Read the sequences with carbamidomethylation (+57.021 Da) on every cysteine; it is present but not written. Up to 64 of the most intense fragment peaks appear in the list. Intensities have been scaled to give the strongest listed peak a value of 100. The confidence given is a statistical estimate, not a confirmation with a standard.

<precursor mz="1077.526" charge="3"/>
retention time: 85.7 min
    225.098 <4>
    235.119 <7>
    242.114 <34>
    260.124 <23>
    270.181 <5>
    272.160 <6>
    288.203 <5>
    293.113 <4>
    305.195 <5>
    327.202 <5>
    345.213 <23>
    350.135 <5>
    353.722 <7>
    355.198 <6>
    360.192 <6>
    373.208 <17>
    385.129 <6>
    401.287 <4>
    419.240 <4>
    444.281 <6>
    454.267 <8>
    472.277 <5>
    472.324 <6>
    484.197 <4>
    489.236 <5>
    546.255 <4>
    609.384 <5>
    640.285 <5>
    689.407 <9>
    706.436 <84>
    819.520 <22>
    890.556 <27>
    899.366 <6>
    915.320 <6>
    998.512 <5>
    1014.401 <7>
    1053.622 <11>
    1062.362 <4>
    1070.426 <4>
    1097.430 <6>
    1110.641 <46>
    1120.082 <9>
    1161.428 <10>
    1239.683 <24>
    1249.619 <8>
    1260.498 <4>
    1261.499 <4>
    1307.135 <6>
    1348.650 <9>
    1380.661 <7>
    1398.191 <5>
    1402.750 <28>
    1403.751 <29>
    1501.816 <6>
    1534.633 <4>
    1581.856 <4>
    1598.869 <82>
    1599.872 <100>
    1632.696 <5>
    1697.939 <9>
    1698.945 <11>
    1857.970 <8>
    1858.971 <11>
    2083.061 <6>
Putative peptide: TTGLVCDSGDGVSHM(+15.99)VPVYEGYALPHAILR
Conf.: strong
Modifications: oxidation on M15
Molecular formula: C141H220N38O45S2
Calculated monoisotopic mass: 3229.5536 Da
Cleavages seen: 17 of 29
Fragment annotation:
* 288.203 = y2
* 401.287 = y3
* 472.324 = y4
* 609.384 = y5
* 305.195 = y5++
* 706.436 = y6
* 353.722 = y6++
* 819.520 = y7
* 890.556 = y8
* 1053.622 = y9
* 1110.641 = y10
* 1239.683 = y11
* 1402.750 = y12
* 1501.816 = y13
* 1598.869 = y14
* 1697.939 = y15
* 260.124 = b3
* 373.208 = b4
* 472.277 = b5
* 1632.696 = b16
* 689.407 = y6-NH3
* 1581.856 = y14-NH3
* 242.114 = b3-H2O
* 355.198 = b4-H2O
* 454.267 = b5-H2O
* 345.213 = a4
* 444.281 = a5
* 225.098 = int SH
* 235.119 = int PH
* 270.181 = int GLV
* 272.160 = int TGL
* 293.113 = int YE
* 350.135 = int YEG
* 360.192 = int PVY
* 419.240 = int ALPH
* 489.236 = int PVYE
* 546.255 = int PVYEG
* 1403.751 = y12 isotope
* 1599.872 = y14 isotope
* 1698.945 = y15 isotope

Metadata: Recorded for this sample: organism: Pleuromamma xiphias; material: whole body (single copepod); setting: open ocean, subtropical Atlantic, plankton tow. Proteolysis: trypsin. Mass spectrometer: Q Exactive. Fragmentation method: HCD.